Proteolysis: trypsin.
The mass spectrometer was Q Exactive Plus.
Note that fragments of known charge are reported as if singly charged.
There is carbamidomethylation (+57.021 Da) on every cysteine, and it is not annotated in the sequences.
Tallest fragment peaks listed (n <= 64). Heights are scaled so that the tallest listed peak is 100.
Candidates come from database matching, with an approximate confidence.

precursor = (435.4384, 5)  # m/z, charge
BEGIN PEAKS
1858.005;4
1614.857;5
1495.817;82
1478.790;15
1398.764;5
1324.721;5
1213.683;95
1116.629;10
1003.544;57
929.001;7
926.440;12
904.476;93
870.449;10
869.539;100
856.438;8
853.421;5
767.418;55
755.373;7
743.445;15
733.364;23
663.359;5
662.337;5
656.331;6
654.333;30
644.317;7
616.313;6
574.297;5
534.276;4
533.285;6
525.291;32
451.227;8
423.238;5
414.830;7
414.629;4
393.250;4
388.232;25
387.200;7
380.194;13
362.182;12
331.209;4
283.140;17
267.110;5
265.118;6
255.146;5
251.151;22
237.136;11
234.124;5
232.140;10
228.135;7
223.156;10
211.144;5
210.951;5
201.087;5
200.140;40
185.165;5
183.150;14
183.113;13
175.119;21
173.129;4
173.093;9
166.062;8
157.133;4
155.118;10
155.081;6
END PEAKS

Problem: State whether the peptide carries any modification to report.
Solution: The answer is no.

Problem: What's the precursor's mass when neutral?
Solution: Applying (m/z − 1.00728) × 5 yields 2172.156 Da.

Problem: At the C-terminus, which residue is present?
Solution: Arginine (R).

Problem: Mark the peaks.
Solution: int(PG) 155.081; int(AE-CO) 173.093; y1 175.119; int(PI-CO) 183.150; a2 200.140; int(AE) 201.087; int(PI) 211.144; int(LH-CO) 223.156; b2 228.135; y2 232.140; int(VH) 237.136; int(LH) 251.151; int(EH) 267.110; int(PGQ) 283.140; y3 331.209; int(ELH-H2O) 362.182; int(ELH) 380.194; y4 388.232; int(AELH) 451.227; y5 525.291; y6 654.333; y7 767.418; y8 904.476; y17-H2O^2 929.001; y9 1003.544; y10 1116.629; y11 1213.683; y12-NH3 1324.721; y13 1398.764; y14-NH3 1478.790; y14 1495.817; y15-H2O 1614.857

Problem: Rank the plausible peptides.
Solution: NLAELHPGQPIVHLEHGVGR
Reliability: very strong

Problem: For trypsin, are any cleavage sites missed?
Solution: Missed cleavages: none.

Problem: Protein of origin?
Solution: Transcription-repair-coupling factor (mfd, A0A7H8UIK5), residues 473 to 492 (shared; other genes: 1).

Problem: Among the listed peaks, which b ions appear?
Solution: b2.

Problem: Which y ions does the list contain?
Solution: y1, y2, y3, y4, y5, y6, y7, y8, y9, y10, y11, y13 and y14.